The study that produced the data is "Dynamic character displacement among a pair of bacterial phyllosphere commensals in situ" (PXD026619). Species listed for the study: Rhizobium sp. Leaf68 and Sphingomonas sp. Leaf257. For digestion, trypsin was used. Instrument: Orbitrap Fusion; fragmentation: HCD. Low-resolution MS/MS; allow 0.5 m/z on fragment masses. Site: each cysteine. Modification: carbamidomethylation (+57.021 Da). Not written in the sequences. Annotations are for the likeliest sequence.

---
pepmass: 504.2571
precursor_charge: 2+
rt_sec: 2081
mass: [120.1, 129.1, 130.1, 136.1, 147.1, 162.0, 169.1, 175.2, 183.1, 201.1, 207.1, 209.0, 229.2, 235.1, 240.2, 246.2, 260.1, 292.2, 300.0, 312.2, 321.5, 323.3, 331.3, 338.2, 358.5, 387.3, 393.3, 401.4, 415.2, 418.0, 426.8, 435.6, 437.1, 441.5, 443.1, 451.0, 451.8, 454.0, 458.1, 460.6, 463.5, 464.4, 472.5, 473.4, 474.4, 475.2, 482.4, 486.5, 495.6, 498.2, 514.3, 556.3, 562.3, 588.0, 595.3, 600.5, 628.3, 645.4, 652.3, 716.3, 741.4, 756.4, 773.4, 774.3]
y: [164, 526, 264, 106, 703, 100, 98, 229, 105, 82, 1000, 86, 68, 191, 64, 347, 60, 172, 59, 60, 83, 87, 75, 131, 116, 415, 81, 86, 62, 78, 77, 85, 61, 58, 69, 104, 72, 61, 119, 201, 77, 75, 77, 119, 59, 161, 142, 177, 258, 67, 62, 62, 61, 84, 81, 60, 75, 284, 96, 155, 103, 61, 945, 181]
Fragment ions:
175.2  y1
338.2  y2
475.2  y3
645.4  y5
323.3  y5++
716.3  y6
773.4  y7
387.3  y7++
235.1  b2
292.2  b3
628.3  y5-NH3
756.4  y7-NH3
652.3  b7-H2O
207.1  a2
120.1  imm F
136.1  imm Y
774.3  y7 isotope
Plausible peptides: {"SFGAGLHYR": 0.99}
Modifications: none
Theoretical neutral mass: 1006.4985 Da
Precursor mass error: +1.2 ppm
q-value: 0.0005
Precursor neutral mass: 1006.500 Da
Order not fixed by the main ion series: S1-F2, G5-L6